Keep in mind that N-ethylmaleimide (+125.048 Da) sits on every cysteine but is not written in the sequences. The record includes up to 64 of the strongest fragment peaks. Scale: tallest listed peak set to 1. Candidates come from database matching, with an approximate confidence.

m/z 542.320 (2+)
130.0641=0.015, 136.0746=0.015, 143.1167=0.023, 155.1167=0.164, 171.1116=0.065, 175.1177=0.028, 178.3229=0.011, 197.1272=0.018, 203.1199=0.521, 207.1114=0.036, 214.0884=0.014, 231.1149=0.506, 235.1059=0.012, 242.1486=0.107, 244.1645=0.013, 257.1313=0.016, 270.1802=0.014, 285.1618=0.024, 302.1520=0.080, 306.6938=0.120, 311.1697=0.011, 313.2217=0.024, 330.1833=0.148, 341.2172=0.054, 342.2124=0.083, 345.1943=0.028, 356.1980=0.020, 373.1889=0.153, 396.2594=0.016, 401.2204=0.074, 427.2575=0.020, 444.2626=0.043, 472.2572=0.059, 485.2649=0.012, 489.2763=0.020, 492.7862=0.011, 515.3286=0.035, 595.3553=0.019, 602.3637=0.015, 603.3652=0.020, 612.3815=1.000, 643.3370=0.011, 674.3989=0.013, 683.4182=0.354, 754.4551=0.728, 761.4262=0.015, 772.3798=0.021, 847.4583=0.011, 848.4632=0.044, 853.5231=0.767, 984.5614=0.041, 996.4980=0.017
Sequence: VMVAAPGALVR
Posterior probability: 0.99
Other candidates: none
Mods: none; Molecular formula: C48H86N14O12S; Share of listed intensity explained: 88%; Cleavages seen: 7 of 10; Neutral mass: 1082.625 Da; Residues the ladder does not order: G7-V10
Interpreted peaks:
mz,ion
143.1167,int(VA-CO)
171.1116,int(VA)
175.1177,y1
203.1199,a2
231.1149,b2
242.1486,int(VAA)
302.1520,int(MVA)
306.6938,y6^2+
330.1833,b3
341.2172,int(GALV)
342.2124,y7^2+
373.1889,int(MVAA)
401.2204,b4
444.2626,a5
472.2572,b5
492.7862,y10^2+
515.3286,y5
595.3553,y6-NH3
612.3815,y6
683.4182,y7
754.4551,y8
853.5231,y9
984.5614,y10

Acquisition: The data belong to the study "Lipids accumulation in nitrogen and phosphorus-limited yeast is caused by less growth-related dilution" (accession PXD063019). Organisms in this study: Yarrowia lipolytica and Rhodotorula toruloides. Experimental condition: strain: IFO0880; material: cells; method: label-free data-dependent acquisition, Orbitrap Fusion Lumos. Peptides were generated by digestion with trypsin. MS/MS fragmentation: HCD.